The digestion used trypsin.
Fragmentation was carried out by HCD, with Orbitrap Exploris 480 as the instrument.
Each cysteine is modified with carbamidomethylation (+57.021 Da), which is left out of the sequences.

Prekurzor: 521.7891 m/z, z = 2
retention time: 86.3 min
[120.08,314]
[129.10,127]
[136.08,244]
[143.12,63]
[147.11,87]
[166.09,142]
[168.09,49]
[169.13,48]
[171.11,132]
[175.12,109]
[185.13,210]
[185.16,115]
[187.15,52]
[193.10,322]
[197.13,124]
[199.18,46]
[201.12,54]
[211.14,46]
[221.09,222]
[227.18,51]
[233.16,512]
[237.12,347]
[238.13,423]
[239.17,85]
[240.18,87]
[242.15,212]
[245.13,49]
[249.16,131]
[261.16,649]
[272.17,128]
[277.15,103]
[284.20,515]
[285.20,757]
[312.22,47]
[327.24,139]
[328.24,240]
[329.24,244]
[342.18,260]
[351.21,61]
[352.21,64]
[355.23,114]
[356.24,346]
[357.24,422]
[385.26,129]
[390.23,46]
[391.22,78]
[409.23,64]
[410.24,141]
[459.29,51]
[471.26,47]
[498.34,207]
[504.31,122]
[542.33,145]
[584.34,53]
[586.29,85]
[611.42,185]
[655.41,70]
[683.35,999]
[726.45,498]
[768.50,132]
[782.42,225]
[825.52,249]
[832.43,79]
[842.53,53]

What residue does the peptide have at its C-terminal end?
Residue: arginine (R).

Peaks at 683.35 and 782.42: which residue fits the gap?
The interval measures 99.07 and matches valine (V), residue mass 99.07.

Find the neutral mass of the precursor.
1041.564 Da, calculated as (m/z − 1.00728) × 2.

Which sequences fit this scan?
FLVPFYTR
Conf.: 0.95

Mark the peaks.
120.08 F immonium; 136.08 Y immonium; 175.12 y1; 233.16 a2; 261.16 b2; 342.18 y5^2; 586.29 y4; 683.35 y5; 782.42 y6